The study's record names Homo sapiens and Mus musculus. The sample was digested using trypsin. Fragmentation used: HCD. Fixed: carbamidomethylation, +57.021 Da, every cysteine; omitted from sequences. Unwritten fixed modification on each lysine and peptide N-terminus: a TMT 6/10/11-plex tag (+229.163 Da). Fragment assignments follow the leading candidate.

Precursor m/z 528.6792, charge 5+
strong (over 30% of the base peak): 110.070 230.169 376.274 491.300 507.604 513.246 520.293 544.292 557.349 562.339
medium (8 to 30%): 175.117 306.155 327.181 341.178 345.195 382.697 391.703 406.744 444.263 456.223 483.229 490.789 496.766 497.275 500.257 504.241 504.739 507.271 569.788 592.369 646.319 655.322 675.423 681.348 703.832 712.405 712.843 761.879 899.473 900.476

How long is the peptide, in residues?
A total of 20 residues.

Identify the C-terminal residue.
It is lysine (K).

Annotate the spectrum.
376.274: y(1), 491.300: y(2), 562.339: y(3), 675.423: y(4), 406.744: y(5)++, 490.789: y(7)++, 544.292: b(3), 681.348: b(4), 341.178: b(4)++, 391.703: b(5)++, 456.223: b(6)++, 513.246: b(7)++, 569.788: b(8)++, 655.322: b(10)++, 761.879: b(12)++, 382.697: b(5)-H2O++, 504.241: b(7)-H2O++, 646.319: b(10)-H2O++, 703.832: b(11)-NH3++, 306.155: internal-HPA, 110.070: imm(H), 230.169: intact tag, 504.739: b(7)-H2O++ iso1

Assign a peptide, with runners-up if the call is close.
QGEHTENINGNVHPAHIADK
Confidence: 99%

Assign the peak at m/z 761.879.
For m/z 761.879, the assignment is b(12)++: the first 12 residues (QGEHTENINGNV), charge 2+.

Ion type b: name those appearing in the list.
b3, b4, b5, b6, b7, b8, b10 and b12.

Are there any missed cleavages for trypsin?
Missed sites: 0.

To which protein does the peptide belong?
Zinc finger protein 62 (Zfp62, Q8C827, Mus musculus), residues 109 to 128.